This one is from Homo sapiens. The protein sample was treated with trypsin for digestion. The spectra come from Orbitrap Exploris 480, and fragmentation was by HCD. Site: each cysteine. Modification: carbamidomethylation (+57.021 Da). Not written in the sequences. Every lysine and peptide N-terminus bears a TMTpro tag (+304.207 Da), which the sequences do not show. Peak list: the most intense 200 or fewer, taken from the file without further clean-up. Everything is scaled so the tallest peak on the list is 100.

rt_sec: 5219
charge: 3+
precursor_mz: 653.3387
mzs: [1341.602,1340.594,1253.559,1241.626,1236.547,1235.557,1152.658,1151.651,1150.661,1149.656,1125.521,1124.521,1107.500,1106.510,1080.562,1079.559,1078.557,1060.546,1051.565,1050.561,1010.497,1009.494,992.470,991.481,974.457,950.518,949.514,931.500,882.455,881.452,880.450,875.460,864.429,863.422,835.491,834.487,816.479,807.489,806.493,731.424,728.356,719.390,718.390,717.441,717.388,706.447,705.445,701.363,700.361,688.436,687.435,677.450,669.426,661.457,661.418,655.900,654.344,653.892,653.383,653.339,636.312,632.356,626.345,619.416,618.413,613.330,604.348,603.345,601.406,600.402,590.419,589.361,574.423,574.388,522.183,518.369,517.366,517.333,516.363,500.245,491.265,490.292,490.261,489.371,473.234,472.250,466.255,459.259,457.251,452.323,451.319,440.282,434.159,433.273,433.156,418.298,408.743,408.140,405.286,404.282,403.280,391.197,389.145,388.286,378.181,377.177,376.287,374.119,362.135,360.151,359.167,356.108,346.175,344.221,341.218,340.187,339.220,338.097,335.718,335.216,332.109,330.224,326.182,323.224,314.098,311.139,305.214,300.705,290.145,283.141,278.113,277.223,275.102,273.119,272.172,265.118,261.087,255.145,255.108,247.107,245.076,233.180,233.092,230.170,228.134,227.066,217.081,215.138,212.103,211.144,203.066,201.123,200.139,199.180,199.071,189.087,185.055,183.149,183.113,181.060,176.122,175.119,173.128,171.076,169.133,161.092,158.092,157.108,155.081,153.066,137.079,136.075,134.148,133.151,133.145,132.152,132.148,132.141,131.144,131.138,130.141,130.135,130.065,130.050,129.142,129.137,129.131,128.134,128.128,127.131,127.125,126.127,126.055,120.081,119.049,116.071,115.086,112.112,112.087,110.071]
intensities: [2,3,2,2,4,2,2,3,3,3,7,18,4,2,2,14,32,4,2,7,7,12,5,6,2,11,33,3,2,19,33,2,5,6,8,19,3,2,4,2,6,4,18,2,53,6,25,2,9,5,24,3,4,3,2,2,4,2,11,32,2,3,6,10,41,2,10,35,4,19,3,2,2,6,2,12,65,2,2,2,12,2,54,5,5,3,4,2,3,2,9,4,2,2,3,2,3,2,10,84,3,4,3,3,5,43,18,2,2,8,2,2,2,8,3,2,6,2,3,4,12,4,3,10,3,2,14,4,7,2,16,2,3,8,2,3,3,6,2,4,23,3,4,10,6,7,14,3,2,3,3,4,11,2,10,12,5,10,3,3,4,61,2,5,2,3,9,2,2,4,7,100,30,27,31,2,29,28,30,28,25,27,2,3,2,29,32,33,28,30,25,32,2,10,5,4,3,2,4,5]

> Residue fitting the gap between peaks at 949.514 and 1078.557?
The two peaks differ by 129.043; this matches glutamate (E), residue mass 129.043.

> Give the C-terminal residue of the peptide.
Arginine (R).

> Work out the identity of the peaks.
[(112.087, "imm R-NH3"), (126.127, "reporter"), (127.125, "reporter"), (127.131, "reporter"), (128.128, "reporter"), (128.134, "reporter"), (129.131, "reporter"), (129.137, "reporter"), (129.142, "reporter"), (130.135, "reporter"), (130.141, "reporter"), (131.138, "reporter"), (131.144, "reporter"), (132.141, "reporter"), (132.148, "reporter"), (132.152, "reporter"), (133.145, "reporter"), (133.151, "reporter"), (134.148, "reporter"), (136.075, "imm Y"), (137.079, "imm Y isotope"), (157.108, "y1-H2O"), (158.092, "y1-NH3"), (161.092, "internal TS-CO"), (171.076, "internal TS-H2O"), (173.128, "internal LS-CO"), (175.119, "y1"), (176.122, "y1 isotope"), (183.113, "internal LS-H2O"), (185.055, "internal SD-H2O"), (189.087, "internal TS"), (199.071, "internal SE-H2O"), (200.139, "internal NL-CO"), (201.123, "internal LS"), (203.066, "internal SD"), (215.138, "internal LT"), (217.081, "internal SE"), (227.066, "internal ED-H2O"), (228.134, "internal NL"), (245.076, "internal ED"), (273.119, "y2-NH3"), (278.113, "internal YN"), (290.145, "y2"), (305.214, "cleaved tag"), (314.098, "internal SED-H2O"), (332.109, "internal SED"), (341.218, "internal NLL"), (356.108, "internal EDE-H2O"), (359.167, "y3-H2O"), (360.151, "y3-NH3"), (374.119, "internal EDE"), (376.287, "a1"), (377.177, "y3"), (378.181, "y3 isotope"), (391.197, "internal YNL"), (404.282, "b1"), (405.286, "b1 isotope"), (408.140, "internal DEY"), (433.156, "internal TSED"), (434.159, "internal TSED isotope"), (472.250, "y4-H2O"), (473.234, "y4-NH3"), (489.371, "a2"), (490.261, "y4"), (491.265, "y4 isotope"), (517.366, "b2"), (518.369, "b2 isotope"), (522.183, "internal DEYN"), (590.419, "a3"), (600.402, "b3-H2O"), (601.406, "b3-H2O isotope"), (603.345, "y5"), (604.348, "y5 isotope"), (618.413, "b3"), (619.416, "b3 isotope"), (653.339, "p^3"), (677.450, "a4"), (687.435, "b4-H2O"), (688.436, "b4-H2O isotope"), (700.361, "y6-NH3"), (701.363, "y6-NH3 isotope"), (705.445, "b4"), (706.447, "b4 isotope"), (717.388, "y6"), (718.390, "y6 isotope"), (719.390, "y6 2nd isotope"), (806.493, "a5"), (807.489, "a5 isotope"), (816.479, "b5-H2O"), (834.487, "b5"), (835.491, "b5 isotope"), (863.422, "y7-NH3"), (864.429, "y7-NH3 isotope"), (880.450, "y7"), (881.452, "y7 isotope"), (882.455, "y7 2nd isotope"), (931.500, "b6-H2O"), (949.514, "b6"), (950.518, "b6 isotope"), (991.481, "y8-H2O"), (992.470, "y8-NH3"), (1009.494, "y8"), (1010.497, "y8 isotope"), (1050.561, "a7"), (1051.565, "a7 isotope"), (1060.546, "b7-H2O"), (1078.557, "b7"), (1079.559, "b7 isotope"), (1080.562, "b7 2nd isotope"), (1106.510, "y9-H2O"), (1107.500, "y9-NH3"), (1124.521, "y9"), (1125.521, "y9 isotope"), (1235.557, "y10-H2O"), (1241.626, "b8"), (1253.559, "y10"), (1340.594, "y11"), (1341.602, "y11 isotope")]

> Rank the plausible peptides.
{"VLTSEDEYNLLSDR": "confident"}

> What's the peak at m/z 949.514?
m/z 949.514, ion b6, the first 6 residues (VLTSED), charge 1+.

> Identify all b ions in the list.
b1, b2, b3, b4, b5, b6, b7 and b8.